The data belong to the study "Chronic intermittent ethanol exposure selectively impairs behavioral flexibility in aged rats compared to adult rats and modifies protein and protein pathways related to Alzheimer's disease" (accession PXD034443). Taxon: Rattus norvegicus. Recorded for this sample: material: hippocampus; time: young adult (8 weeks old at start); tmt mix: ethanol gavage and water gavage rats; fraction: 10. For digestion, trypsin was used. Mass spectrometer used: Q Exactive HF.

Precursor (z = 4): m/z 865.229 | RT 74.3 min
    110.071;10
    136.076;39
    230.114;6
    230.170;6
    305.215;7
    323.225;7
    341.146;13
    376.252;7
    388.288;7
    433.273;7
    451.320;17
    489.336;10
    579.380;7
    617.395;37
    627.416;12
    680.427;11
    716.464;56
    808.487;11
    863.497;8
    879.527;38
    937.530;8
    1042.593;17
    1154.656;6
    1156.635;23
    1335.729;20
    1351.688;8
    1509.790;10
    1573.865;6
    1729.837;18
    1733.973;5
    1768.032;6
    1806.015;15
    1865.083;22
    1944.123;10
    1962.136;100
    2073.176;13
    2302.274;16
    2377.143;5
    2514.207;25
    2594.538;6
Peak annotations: 451.320: y(1) +K(tmtpro) | 579.380: y(2) +Q | 680.427: y(3) +T | 808.487: y(5) +GA | 937.530: y(6) +E | 1335.729: y(10) | 1768.032: y(11) +K(tmtpro) | 1865.083: y(12) +P | 1962.136: y(13) +P | 2302.274: y(16) +PDQ | 376.252: b(1) +(tmtpro)-A | 489.336: b(2) +I | 617.395: b(3) +Q | 716.464: b(4) +V | 879.527: b(5) +Y | 1042.593: b(6) +Y | 1156.635: b(7) +N | 1944.123: y(13)-H2O | 2073.176: y(14)-NH3 | 1351.688: b(9)-NH3 | 230.114: int TQ | 341.146: int PDQ | 627.416: int PPK(tmtpro) | 136.076: imm Y | 305.215: whole tag
Match: (tmtpro)-AIQVYYNPDQPPK(tmtpro)PGMIEGATQK(tmtpro)
Confidence in the match: 0.99
Modified residues: a TMTpro tag on the N-terminus, a TMTpro tag on K13 and a TMTpro tag on K23; Chemical formula: C138[13C]21H252N32[15N]6O44S; Intensity explained: 79%